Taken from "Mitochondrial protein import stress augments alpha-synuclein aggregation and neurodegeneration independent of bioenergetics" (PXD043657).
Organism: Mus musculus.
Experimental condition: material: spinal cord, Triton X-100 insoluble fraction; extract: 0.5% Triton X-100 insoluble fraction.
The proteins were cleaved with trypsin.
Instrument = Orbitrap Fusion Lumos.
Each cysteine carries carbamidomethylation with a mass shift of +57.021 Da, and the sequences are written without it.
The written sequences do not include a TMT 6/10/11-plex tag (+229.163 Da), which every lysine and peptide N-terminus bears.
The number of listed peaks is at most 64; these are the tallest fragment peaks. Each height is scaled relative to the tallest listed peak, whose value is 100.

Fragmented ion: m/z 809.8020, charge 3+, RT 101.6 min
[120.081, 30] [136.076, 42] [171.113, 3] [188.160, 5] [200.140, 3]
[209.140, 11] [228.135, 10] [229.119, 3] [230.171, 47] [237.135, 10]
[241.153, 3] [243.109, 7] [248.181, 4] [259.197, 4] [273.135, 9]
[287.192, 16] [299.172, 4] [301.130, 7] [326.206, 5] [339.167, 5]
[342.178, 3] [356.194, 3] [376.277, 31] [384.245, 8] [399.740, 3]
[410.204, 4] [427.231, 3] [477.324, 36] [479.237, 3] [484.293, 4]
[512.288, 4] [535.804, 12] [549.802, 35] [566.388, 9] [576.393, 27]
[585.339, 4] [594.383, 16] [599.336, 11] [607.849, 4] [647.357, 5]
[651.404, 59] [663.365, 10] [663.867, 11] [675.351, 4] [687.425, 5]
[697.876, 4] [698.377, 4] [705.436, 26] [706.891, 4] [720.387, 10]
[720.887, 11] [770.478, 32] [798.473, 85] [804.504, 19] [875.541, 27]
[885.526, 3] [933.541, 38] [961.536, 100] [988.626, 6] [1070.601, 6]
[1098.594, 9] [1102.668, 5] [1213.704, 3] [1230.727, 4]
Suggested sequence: GPPLGFYHVQNIAVEVTK
Certainty: 99%
Other contenders: none
Calculated mass: 2426.3728 Da | Matched intensity: 92% | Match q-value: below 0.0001 | Protein match: Kinesin-like protein KIF1A (Kif1a, P33173) | Position in protein: 1043-1060 | Taxon: Mus musculus | Order not fixed by the main ion series: P3-L4
Annotated peaks: 376.28 y1, 477.32 y2, 576.39 y3, 705.44 y4, 804.50 y5, 875.54 y6, 988.63 y7, 1102.67 y8, 1230.73 y9, 287.19 b1, 384.25 b2, 594.38 b4, 651.40 b5, 798.47 b6, 961.54 b7, 1098.59 b8, 549.80 b8 2+, 599.34 b9 2+, 663.37 b10 2+, 720.39 b11 2+, 687.43 y4-H2O, 1213.70 y9-NH3, 259.20 a1, 566.39 a4, 770.48 a6, 933.54 a7, 1070.60 a8, 171.11 int. LG, 200.14 int. VQ-CO, 209.14 int. HV-CO, 228.14 int. VQ, 229.12 int. VE, 237.14 int. HV, 243.11 int. QN, 273.14 int. YH-CO, 299.17 int. NIA, 301.13 int. YH, 342.18 int. VQN, 356.19 int. QNI, 427.23 int. QNIA, 479.24 int. HVQN, 512.29 int. PPLGF, 675.35 int. PPLGFY, 120.08 immonium F, 136.08 immonium Y, 230.17 cleaved tag, 663.87 b10 2+ M+1, 720.89 b11 2+ M+1